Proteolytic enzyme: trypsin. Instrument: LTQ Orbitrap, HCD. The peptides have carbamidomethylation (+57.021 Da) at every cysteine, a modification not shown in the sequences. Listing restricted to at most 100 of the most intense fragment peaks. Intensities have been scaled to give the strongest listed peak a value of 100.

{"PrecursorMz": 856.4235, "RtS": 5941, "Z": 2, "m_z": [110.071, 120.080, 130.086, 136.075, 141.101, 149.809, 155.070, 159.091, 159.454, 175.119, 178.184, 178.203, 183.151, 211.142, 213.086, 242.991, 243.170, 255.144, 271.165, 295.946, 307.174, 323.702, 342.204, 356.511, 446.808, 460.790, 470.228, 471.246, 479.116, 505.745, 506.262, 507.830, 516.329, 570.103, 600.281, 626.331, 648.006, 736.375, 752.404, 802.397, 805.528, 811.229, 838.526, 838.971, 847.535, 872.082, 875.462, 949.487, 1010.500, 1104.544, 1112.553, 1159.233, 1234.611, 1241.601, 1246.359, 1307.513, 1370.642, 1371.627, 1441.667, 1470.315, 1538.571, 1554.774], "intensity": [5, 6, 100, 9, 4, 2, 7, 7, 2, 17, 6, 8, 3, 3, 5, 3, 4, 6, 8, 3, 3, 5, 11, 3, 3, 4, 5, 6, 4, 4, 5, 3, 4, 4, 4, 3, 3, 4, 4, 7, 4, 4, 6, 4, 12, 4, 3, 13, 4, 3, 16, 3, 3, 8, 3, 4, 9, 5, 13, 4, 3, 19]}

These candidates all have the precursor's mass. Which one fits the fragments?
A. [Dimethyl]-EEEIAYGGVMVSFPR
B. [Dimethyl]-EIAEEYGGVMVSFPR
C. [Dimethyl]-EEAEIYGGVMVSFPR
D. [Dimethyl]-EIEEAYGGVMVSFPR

B: [Dimethyl]-EIAEEYGGVMVSFPR. Compare the matched b and y ions: 7 for A, 13 for B, 7 for C and 9 for D.

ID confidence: fairly confident
Assignments: 130.086 [a1], 1554.774 [y14], 175.119 [y1], 1112.553 [y10], 1441.667 [y13], 949.487 [y9], 342.204 [b3], 1370.642 [y12], 136.075 [immonium Y], 1241.601 [y11], 271.165 [b2], 471.246 [b4], 120.080 [immonium F], 255.144 [y2-NH3], 506.262 [y4], 600.281 [b5], 736.375 [y6], 243.170 [a2]